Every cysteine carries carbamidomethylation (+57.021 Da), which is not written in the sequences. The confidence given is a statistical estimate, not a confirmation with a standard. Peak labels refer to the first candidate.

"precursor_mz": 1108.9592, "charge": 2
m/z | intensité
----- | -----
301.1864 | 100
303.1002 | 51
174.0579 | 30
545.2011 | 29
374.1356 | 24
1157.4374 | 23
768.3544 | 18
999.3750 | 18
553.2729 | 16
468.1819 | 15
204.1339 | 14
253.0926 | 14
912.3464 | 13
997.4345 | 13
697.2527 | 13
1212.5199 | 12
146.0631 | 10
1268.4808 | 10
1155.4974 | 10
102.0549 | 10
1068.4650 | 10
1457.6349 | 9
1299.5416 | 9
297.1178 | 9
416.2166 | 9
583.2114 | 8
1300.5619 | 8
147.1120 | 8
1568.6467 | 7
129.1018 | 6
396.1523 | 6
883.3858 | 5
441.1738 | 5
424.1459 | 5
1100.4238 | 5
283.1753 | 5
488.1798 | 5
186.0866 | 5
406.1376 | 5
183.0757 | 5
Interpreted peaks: 147.1120 (y1); 204.1339 (y2); 301.1864 (y3); 416.2166 (y4); 553.2729 (y5); 768.3544 (y7); 883.3858 (y8); 997.4345 (y9); 1068.4650 (y10); 1155.4974 (y11); 1212.5199 (y12); 1299.5416 (y13); 1457.6349 (y15); 174.0579 (b1); 303.1002 (b2); 374.1356 (b3); 488.1798 (b4); 545.2011 (b5); 129.1018 (y1-H2O); 283.1753 (y3-H2O); 1568.6467 (y16-NH3); 146.0631 (a1); 186.0866 (int(AN)); 253.0926 (int(HD)); 468.1819 (int(DSQH)); 102.0549 (Imm-E)
Top candidate: [+42.0106]-MEANGSQGTSGSANDSQHDPGK
Match probability: 0.99
Modifications: acetylation on the N-terminus; Calculated monoisotopic mass: 2215.9036 Da; Precursor mass error: +0.1 ppm; Intensity explained: 77%; Order taken from the database: S6-Q7, G8-T9, S16-Q17

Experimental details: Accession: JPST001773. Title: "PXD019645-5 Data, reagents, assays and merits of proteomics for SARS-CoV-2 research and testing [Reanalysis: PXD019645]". The sample was digested using trypsin. Measured on Orbitrap Fusion Lumos.